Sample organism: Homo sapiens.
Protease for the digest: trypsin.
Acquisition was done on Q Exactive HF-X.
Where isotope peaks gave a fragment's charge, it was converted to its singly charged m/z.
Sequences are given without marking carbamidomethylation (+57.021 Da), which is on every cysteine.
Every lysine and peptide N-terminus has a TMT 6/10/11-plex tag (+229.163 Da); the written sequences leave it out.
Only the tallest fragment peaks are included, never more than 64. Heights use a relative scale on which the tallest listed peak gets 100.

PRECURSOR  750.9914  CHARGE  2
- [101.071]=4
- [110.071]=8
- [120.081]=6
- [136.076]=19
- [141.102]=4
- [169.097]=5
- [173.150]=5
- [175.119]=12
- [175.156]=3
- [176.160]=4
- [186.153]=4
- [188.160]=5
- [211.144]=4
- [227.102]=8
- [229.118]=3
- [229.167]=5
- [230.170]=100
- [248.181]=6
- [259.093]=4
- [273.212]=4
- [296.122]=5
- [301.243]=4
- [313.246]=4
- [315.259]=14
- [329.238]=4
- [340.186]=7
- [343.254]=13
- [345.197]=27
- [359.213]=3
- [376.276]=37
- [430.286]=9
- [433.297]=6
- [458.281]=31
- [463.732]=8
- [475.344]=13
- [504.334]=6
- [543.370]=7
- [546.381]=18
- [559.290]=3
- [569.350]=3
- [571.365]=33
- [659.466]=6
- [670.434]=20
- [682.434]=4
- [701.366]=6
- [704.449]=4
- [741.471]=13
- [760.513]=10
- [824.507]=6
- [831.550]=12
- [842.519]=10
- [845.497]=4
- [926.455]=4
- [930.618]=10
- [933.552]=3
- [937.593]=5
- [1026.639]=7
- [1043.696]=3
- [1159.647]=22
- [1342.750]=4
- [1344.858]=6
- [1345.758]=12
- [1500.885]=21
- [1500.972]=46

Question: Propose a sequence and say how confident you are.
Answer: DLIVATIAVK
How sure: confident, 99%

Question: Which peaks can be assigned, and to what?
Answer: 230.170 = whole tag; 1500.972 = precursor; 376.276 = y1; 571.365 = b3; 458.281 = b2; 345.197 = b1; 670.434 = b4; 546.381 = y3; 475.344 = y2; 741.471 = b5; 831.550 = y6; 842.519 = b6; 930.618 = y7; 760.513 = y5; 430.286 = a2; 1026.639 = b8; 543.370 = a3; 824.507 = b6-H2O; 659.466 = y4; 937.593 = b7-H2O; 1043.696 = y8

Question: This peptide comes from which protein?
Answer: Bifunctional purine biosynthesis protein ATIC (ATIC, P31939), residues 417 to 426.

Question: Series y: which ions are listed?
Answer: y1, y2, y3, y4, y5, y6, y7 and y8.

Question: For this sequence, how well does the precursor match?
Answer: Error -0.7 ppm vs. calculated m/z 750.9919.

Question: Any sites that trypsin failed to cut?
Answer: No.